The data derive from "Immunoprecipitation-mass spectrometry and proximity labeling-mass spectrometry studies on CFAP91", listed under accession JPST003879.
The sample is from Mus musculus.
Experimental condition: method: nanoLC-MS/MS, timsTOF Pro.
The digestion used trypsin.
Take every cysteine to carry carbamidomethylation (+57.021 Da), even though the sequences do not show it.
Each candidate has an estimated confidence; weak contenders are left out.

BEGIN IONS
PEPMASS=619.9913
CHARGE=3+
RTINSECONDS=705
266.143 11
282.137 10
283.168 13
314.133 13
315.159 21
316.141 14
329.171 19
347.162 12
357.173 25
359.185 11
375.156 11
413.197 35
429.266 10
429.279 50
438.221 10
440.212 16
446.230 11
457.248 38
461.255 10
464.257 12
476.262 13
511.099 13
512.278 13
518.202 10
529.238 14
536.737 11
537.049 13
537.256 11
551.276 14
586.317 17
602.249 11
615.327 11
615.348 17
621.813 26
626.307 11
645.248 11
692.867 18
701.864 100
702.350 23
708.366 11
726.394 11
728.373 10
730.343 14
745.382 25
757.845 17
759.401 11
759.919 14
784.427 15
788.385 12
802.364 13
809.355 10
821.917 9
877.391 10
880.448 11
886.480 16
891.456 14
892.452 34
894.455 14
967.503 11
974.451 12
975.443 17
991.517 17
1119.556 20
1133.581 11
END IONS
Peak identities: 429.279: y4 | 615.348: y6 | 891.456: y8 | 446.230: y8^2 | 1119.556: y10 | 701.864: y13^2 | 967.503: b10 | 551.276: y10-H2O^2 | 692.867: y13-H2O^2 | 357.173: int. GDAI
Top hit: VGDAIPSVEVFEGEPGKK, very likely, 90%
Chemical formula: C83H132N20O28
Error: +0.0 ppm
Share of listed intensity explained: 26%
Backbone bonds with an ion: 5 of 17
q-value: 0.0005
From protein: Peroxiredoxin-5, mitochondrial (Prdx5, P99029)
Residues: 54-71
Neutral mass: 1856.952 Da
Order not fixed by the main ion series: V1-I5, P6-V8, E9-V10, F11-E12, G13-E14, P15-K18